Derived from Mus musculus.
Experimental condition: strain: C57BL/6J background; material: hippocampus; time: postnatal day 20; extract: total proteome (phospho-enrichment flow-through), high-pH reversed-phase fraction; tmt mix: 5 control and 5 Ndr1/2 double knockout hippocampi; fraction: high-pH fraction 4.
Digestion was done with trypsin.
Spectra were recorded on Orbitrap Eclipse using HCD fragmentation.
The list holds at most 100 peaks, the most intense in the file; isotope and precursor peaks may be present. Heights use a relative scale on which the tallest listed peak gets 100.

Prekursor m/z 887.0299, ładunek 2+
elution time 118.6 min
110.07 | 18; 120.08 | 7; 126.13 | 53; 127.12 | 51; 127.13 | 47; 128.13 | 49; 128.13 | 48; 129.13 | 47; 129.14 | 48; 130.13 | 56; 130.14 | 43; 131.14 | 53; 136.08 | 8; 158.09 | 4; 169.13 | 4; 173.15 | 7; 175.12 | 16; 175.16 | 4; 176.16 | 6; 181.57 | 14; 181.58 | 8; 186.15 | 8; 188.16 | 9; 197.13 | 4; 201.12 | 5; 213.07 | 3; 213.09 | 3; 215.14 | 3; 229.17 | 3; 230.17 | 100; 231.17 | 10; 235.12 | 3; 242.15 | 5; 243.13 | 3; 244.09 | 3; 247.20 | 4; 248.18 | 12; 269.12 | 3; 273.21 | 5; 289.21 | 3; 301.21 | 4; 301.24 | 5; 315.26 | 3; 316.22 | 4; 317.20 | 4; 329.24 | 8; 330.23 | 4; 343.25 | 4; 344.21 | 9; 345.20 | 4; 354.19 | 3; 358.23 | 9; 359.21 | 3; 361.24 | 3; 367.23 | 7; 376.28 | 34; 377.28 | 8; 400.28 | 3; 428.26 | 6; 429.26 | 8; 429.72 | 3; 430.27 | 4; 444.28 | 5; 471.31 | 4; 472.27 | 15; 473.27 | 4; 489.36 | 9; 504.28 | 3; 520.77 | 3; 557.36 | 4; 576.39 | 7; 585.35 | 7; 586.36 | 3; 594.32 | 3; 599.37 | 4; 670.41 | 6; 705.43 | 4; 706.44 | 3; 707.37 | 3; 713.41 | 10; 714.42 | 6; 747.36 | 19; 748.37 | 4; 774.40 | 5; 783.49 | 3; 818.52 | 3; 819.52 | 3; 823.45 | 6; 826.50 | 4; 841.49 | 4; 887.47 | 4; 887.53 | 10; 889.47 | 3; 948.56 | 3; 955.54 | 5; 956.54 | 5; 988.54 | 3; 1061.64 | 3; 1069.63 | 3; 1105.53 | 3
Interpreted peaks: 230.17 = cleaved tag, 130.13 = tag reporter, 131.14 = tag reporter, 126.13 = tag reporter, 127.12 = tag reporter, 128.13 = tag reporter, 129.14 = tag reporter, 128.13 = tag reporter, 127.13 = tag reporter, 129.13 = tag reporter, 130.14 = tag reporter, 376.28 = y1, 472.27 = b2, 231.17 = cleaved tag+i, 713.41 = b4, 489.36 = y2, 344.21 = b1, 377.28 = y1+i, 585.35 = b3, 576.39 = y3, 714.42 = b4+i, 444.28 = a2, 955.54 = b6, 956.54 = b6+i, 705.43 = y4, 557.36 = a3, 826.50 = b5, 316.22 = a1, 473.27 = b2+i, 586.36 = b3+i, 706.44 = y4+i, 818.52 = y5, 819.52 = y5+i
Ranked matches:
#1 [+229.1629]-NQLQLELESLK[+229.1629] (firm)
Formula: C73[13C]8H139N17[15N]2O24 | Calculated mass: 1772.0449 Da | Mass error: +0.2 ppm | Intensity explained: 68% | Backbone bonds with an ion: 10 of 10 | Protein: Family with sequence similarity 184, member A (Fam184a, E9PW83) | Taxon: Mus musculus | Order not fixed by the main ion series: none